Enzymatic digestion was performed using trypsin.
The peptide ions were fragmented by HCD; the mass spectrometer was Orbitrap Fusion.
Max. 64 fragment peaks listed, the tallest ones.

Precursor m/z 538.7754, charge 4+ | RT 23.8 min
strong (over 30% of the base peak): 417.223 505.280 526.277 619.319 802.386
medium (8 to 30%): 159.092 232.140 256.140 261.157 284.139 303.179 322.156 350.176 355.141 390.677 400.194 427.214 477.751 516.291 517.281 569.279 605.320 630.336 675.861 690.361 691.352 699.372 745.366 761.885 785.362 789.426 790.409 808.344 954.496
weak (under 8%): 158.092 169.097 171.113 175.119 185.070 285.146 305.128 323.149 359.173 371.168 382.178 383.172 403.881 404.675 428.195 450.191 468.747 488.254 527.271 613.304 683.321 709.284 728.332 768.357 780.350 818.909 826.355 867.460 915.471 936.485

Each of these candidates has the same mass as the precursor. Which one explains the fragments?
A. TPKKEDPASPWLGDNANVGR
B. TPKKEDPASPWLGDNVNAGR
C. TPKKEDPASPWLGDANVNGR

The peptide is TPKKEDPASPWLGDNVNAGR (B). Looking at matched b and y ions, we get 16 for A, 18 for B and 14 for C.

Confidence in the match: firm, 99%
Annotation: 175.119 (y1), 232.140 (y2), 303.179 (y3), 417.223 (y4), 516.291 (y5), 630.336 (y6), 745.366 (y7), 802.386 (y8), 915.471 (y9), 699.372 (b6), 867.460 (b8), 954.496 (b9), 477.751 (b9(2+)), 526.277 (b10(2+)), 619.319 (b11(2+)), 675.861 (b12(2+)), 761.885 (b14(2+)), 818.909 (b15(2+)), 158.092 (y1-NH3), 400.194 (y4-NH3), 613.304 (y6-NH3), 728.332 (y7-NH3), 785.362 (y8-NH3), 936.485 (b9-H2O), 468.747 (b9-H2O(2+)), 171.113 (a2), 169.097 (internal PA), 284.139 (internal PW), 569.279 (internal PWLGD), 683.321 (internal PWLGDN), 159.092 (Imm-W)